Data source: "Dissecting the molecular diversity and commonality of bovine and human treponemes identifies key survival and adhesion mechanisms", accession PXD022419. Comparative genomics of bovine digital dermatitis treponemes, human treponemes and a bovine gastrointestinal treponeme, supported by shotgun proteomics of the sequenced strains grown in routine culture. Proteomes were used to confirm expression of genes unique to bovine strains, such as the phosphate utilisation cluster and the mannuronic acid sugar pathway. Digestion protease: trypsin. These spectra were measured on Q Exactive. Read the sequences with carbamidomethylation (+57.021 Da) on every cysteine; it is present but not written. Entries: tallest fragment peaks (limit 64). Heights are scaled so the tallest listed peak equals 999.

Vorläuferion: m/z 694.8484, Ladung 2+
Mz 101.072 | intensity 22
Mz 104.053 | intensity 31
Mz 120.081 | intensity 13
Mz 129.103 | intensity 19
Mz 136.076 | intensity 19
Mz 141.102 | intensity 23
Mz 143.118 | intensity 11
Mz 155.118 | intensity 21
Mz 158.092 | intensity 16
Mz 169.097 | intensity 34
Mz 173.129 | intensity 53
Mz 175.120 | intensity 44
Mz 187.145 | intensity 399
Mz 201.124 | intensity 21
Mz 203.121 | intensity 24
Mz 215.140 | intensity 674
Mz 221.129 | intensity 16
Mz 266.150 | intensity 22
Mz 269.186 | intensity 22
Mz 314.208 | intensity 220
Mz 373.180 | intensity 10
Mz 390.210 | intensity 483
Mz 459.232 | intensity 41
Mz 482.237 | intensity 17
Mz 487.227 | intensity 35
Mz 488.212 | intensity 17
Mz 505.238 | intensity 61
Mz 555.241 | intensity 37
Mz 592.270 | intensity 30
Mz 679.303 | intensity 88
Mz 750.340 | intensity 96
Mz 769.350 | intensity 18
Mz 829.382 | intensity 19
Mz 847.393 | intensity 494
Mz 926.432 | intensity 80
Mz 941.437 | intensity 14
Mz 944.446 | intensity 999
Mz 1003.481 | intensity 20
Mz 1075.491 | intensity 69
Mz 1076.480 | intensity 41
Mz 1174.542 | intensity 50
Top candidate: TLVMPPASSN[Deamidated]GTGR
P(correct): 99%
Also possible: none
Modifications: deamidation on N10
Chemical formula: C57H97N17O21S
Share of listed intensity explained: 90%
Annotated peaks:
imm(M) 104.053
int PA-CO 141.102
y1-NH3 158.092
int PA 169.097
y1 175.120
a2 187.145
b2 215.140
int PPA 266.150
b3 314.208
y4-NH3 373.180
y4 390.210
y5-H2O 487.227
y5-NH3 488.212
y5 505.238
int PPASSN[Deamidated] 555.241
y6 592.270
y7 679.303
y8 750.340
y9-H2O 829.382
y9 847.393
y10-H2O 926.432
y10 944.446
y11 1075.491